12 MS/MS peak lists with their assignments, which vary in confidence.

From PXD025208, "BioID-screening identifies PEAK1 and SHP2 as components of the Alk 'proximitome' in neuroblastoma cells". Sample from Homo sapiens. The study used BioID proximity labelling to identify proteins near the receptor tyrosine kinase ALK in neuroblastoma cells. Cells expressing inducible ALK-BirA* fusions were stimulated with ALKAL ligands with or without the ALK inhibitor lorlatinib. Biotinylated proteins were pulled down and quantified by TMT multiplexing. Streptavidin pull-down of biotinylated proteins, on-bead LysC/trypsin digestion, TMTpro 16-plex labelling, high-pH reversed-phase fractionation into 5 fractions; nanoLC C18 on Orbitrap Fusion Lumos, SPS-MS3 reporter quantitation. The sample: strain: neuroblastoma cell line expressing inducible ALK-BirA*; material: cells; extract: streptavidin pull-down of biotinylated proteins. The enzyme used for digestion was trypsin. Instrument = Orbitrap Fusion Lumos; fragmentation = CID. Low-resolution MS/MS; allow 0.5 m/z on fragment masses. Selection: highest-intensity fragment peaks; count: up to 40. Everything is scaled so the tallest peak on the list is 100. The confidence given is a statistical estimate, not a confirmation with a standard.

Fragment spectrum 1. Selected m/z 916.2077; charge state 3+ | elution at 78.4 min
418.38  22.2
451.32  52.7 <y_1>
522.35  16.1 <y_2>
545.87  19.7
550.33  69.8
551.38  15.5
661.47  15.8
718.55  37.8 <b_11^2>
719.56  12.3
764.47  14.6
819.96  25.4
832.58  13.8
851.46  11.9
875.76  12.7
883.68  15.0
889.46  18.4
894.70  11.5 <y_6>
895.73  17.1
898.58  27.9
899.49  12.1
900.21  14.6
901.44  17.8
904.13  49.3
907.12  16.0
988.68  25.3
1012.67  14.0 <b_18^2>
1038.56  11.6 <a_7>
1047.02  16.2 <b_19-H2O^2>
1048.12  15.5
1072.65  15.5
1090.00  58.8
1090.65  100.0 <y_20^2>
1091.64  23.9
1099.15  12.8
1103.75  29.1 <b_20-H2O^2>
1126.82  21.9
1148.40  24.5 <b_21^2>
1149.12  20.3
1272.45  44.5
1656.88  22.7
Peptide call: (+304.21)-FIISTSITTAPAATTAATSLAK(+304.21) at M+1
Probability correct: 0.50
Runners-up: (+304.21)-FAFVEVIAMIK(+304.21)GLQVLM(+15.99)GR (0.05)
Another sequence also explains some of the peaks.
Observed mass: 2745.601 Da (M+1 peak)

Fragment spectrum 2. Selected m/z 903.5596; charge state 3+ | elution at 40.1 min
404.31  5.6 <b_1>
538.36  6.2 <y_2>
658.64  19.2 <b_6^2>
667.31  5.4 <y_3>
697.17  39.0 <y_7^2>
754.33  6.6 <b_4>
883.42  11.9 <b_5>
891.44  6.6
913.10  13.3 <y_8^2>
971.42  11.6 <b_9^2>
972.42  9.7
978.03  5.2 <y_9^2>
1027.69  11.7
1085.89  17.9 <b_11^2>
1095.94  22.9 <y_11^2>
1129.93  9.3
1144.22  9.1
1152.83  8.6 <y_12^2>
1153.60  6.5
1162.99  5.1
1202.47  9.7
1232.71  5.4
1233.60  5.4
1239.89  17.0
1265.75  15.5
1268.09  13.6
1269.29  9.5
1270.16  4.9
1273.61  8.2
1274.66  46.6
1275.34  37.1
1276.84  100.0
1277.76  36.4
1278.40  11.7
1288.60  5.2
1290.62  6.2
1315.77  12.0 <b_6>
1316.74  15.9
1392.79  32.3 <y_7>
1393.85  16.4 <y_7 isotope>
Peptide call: (+304.21)-VNHVEK(+304.21)PPK(+304.21)VESK(+304.21) at M+1
Probability correct: 0.99
PTMs: a TMTpro tag on the N-terminus, a TMTpro tag on K6, a TMTpro tag on K9 and a TMTpro tag on K13 | Monoisotopic mass: 2706.6539 Da | Organism: Homo sapiens | Observed mass: 2707.657 Da (M+1 peak)

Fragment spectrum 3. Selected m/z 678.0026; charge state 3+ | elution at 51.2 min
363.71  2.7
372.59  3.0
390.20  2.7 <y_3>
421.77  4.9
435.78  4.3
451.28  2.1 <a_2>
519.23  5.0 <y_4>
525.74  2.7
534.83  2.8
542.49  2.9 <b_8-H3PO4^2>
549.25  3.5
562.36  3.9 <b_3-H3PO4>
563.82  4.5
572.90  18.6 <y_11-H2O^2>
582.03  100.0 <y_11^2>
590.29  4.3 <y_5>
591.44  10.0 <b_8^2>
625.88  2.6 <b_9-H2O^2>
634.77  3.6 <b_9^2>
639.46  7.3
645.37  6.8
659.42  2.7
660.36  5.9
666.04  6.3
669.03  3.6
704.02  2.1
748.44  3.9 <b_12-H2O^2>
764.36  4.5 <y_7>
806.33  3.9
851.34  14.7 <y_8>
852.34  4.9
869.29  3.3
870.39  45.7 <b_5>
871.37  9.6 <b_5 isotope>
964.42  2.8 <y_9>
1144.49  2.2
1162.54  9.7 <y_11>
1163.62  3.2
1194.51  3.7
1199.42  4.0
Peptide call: (+304.21)-SST(+79.97)PLPTISSSAENTR
Probability correct: 0.35
Runners-up: (+304.21)-S(+79.97)STPLPTISSSAENTR (0.35); (+304.21)-SS(+79.97)TPLPTISSSAENTR (0.25)
The site of the modification is ambiguous.
Organism: Homo sapiens | Observed mass: 2030.986 Da

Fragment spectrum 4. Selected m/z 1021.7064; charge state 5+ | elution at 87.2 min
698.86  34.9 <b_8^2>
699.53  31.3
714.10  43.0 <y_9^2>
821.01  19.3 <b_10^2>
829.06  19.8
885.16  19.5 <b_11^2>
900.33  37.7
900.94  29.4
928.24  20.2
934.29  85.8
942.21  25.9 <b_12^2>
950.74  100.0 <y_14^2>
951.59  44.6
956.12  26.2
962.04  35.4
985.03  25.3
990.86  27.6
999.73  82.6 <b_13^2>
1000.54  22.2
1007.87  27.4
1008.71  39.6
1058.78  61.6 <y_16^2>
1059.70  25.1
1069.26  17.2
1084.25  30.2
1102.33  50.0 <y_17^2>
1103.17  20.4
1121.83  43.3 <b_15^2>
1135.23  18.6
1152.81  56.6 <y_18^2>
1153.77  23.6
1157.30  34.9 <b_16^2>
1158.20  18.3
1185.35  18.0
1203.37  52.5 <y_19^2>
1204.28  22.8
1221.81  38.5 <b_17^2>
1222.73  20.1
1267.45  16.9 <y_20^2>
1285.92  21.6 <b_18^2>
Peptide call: (+304.21)-GADPFK(+304.21)GDPFQNDPFAEQQTTSTDPFGGDPFK(+304.21)ESDPFR at M+2
Probability correct: 0.90
PTMs: a TMTpro tag on the N-terminus, a TMTpro tag on K6 and a TMTpro tag on K32 | Monoisotopic mass: 5101.4828 Da | Organism: Homo sapiens | Observed mass: 5103.496 Da (M+2 peak)

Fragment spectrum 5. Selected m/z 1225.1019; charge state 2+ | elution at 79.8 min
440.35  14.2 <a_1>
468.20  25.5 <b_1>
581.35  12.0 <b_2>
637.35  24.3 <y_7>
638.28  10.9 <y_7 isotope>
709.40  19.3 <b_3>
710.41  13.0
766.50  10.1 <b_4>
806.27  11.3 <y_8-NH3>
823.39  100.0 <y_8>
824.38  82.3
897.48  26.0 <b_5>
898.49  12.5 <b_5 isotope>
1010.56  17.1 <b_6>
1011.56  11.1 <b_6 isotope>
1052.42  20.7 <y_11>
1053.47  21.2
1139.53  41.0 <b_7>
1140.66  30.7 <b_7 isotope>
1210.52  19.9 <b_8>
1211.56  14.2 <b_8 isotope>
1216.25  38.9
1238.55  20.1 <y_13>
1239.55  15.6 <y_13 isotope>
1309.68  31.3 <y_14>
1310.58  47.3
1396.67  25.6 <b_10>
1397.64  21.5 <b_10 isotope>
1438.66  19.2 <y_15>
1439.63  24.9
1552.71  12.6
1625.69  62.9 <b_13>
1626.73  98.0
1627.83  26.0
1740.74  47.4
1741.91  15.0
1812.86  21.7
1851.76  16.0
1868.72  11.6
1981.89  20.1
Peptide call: (+304.21)-YLQGMLEAGEGGDWPGPGGPR at M+1
Probability correct: 0.90
Runners-up: (+304.21)-YLQ(+0.98)GMLEAGEGGDWPGPGGPR (0.05)
The extra dalton could be deamidation or an isotope peak.
PTMs: a TMTpro tag on the N-terminus | Monoisotopic mass: 2447.1864 Da | Organism: Homo sapiens | Observed mass: 2448.189 Da (M+1 peak)

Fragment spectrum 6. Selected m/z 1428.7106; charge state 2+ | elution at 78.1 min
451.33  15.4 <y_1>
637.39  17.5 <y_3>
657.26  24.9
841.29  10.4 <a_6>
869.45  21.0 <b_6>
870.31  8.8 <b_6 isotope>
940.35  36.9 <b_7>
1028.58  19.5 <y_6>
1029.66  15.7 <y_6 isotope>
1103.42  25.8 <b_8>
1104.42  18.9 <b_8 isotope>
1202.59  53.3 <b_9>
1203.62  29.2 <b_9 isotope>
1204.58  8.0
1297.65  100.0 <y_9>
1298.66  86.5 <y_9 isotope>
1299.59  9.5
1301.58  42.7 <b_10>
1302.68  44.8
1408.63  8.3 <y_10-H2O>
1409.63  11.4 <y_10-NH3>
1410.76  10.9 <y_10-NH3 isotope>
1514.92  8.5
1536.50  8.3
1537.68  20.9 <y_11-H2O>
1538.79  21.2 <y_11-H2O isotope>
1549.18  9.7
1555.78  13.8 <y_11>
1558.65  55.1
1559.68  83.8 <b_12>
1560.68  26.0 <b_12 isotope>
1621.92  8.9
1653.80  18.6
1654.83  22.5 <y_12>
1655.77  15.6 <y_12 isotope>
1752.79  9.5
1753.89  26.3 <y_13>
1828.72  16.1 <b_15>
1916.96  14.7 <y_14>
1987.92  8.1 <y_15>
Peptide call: (+304.21)-DGSC(+45.99)GVAYVVQ(+0.98)EPGDYEVSVK(+304.21)
Probability correct: 0.75
Runners-up: (+304.21)-DGSC(+45.99)GVAYVVQEPGDYEVSVK(+304.21) at M+1 (0.15)
The extra dalton could be deamidation or an isotope peak.
Organism: Homo sapiens | Observed mass: 2855.407 Da

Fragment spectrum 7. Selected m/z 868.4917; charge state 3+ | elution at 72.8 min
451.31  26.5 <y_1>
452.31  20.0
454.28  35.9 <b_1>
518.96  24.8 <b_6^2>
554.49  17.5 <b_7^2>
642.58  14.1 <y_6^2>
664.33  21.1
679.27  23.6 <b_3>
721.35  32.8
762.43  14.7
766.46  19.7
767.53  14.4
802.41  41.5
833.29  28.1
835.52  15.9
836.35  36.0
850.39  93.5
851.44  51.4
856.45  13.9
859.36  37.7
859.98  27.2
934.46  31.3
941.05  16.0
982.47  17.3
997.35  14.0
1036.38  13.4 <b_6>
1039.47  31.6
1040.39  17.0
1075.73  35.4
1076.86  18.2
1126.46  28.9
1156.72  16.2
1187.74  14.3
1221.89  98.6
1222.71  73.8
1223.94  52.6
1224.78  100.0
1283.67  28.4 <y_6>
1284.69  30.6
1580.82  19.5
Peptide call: (+304.21)-C(+45.99)PQVEEAIVQSGQK(+304.21)K(+304.21) at M+1
Probability correct: 0.55
Observed mass: 2602.453 Da (M+1 peak)

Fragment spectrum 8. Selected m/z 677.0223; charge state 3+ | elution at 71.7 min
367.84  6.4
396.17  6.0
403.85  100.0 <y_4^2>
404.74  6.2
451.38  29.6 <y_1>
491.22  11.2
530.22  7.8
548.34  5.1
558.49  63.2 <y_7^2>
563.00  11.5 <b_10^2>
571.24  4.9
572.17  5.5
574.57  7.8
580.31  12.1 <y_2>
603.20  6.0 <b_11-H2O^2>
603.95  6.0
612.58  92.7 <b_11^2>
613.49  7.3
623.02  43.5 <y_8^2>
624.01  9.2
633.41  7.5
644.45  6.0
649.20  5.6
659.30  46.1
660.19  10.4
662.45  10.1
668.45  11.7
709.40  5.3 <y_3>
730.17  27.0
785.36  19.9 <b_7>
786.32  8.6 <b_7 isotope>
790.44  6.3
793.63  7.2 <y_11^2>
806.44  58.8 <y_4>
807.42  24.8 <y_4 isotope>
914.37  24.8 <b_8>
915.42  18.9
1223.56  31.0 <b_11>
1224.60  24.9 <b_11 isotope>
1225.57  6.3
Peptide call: QEDAPMIEPLVPEEK(+304.21)
Probability correct: 0.99
PTMs: a TMTpro tag on K15 | Monoisotopic mass: 2028.0410 Da | Error: +2.0 ppm | Organism: Homo sapiens | Observed mass: 2028.045 Da

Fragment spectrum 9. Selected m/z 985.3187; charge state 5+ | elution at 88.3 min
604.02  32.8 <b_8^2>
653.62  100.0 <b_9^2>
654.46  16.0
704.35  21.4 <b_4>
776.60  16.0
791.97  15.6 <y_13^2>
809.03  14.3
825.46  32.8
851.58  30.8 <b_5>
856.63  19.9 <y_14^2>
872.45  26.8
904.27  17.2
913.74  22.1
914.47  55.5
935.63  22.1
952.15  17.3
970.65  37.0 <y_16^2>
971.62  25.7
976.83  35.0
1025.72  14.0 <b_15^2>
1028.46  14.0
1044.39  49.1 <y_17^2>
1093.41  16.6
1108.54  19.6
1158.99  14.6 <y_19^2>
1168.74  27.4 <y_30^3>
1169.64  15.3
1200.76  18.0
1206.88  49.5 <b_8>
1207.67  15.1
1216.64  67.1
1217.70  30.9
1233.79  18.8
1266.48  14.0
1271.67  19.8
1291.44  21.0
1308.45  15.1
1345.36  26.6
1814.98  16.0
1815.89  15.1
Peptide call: (+304.21)-TNIAFLQNVLNNQQFLAGTVDTQFIDENPELFQLRPAQNR at M+1
Probability correct: 0.35
Runners-up: (+304.21)-TNIAFLQNVLNNQQFLAGTVDTQFIDENPELFQLRPAQN(+0.98)R (0.20); (+304.21)-TNIAFLQNVLNNQQFLAGTVDTQ(+0.98)FIDENPELFQLRPAQNR (0.10); (+304.21)-TNIAFLQNVLNNQQFLAGTVDTQFIDEN(+0.98)PELFQLRPAQNR (0.10)
Observed mass: 4921.557 Da (M+1 peak)

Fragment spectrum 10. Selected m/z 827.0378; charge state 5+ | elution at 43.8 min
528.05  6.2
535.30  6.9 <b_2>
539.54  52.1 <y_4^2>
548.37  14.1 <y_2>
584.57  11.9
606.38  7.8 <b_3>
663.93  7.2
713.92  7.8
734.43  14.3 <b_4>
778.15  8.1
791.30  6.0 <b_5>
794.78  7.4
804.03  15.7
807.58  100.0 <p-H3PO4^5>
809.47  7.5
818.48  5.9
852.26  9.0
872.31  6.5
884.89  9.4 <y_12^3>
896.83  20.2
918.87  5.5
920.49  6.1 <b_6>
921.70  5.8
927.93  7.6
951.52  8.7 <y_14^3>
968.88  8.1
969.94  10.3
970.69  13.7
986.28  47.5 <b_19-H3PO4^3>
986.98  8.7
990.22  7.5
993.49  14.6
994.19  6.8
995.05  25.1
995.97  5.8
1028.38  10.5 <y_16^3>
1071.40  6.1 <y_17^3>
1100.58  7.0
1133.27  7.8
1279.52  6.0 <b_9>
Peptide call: (+304.21)-TEAQGEEDDAEGQDQDK(+304.21)K(+304.21)S(+79.97)PK(+304.21)PK(+304.21)
Probability correct: 0.85
PTMs: a TMTpro tag on the N-terminus, a TMTpro tag on K17, a TMTpro tag on K18, phosphorylation on S19, a TMTpro tag on K21 and a TMTpro tag on K23 | Monoisotopic mass: 4130.1487 Da | Error: +0.9 ppm | Observed mass: 4130.153 Da

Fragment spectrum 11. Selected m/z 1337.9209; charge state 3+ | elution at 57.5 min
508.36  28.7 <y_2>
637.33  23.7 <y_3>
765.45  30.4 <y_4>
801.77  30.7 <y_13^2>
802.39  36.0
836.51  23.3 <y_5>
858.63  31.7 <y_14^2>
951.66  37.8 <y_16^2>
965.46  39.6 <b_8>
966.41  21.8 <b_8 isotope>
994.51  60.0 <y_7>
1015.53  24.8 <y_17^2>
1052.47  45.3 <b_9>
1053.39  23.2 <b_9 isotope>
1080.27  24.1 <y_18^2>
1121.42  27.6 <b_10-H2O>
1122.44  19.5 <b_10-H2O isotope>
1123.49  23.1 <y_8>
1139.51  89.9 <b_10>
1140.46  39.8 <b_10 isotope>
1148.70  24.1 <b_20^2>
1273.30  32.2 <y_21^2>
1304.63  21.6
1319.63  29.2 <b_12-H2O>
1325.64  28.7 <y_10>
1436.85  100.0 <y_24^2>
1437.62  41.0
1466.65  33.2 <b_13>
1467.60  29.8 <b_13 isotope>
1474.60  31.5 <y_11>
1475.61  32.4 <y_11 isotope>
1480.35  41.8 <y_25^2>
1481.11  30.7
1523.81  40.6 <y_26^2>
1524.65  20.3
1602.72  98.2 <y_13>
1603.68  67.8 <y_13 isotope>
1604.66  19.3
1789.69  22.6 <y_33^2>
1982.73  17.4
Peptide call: (+304.21)-EGGGDSSASSPTEEEQEQGEIGAC(+45.99)SDEGTAQEGK(+304.21) at M+1
Probability correct: 0.85
PTMs: a TMTpro tag on the N-terminus, methylthio (MMTS) blocking on C24 and a TMTpro tag on K34 | Monoisotopic mass: 4009.7410 Da | Organism: Homo sapiens | Observed mass: 4010.741 Da (M+1 peak)

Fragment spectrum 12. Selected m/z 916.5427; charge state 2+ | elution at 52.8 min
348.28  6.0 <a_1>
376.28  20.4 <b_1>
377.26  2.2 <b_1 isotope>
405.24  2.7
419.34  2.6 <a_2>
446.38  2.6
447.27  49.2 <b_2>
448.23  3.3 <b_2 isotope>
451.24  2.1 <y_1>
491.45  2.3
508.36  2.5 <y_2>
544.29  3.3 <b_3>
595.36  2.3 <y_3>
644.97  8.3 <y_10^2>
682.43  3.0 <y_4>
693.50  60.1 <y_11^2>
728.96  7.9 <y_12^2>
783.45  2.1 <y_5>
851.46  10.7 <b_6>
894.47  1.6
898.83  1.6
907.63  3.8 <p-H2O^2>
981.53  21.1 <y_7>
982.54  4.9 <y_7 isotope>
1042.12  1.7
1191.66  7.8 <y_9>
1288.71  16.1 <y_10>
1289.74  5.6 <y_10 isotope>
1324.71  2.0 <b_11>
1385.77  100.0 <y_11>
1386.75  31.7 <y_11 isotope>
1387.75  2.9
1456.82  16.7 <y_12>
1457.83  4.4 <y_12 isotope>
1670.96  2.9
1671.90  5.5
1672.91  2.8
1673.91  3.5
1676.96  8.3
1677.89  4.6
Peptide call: (+304.21)-AAPPPLPTTSSGK(+304.21)
Probability correct: 0.99
PTMs: a TMTpro tag on the N-terminus and a TMTpro tag on K13 | Monoisotopic mass: 1831.0700 Da | Error: +0.4 ppm | Organism: Homo sapiens | Observed mass: 1831.071 Da | Termini: one end was not made by the enzyme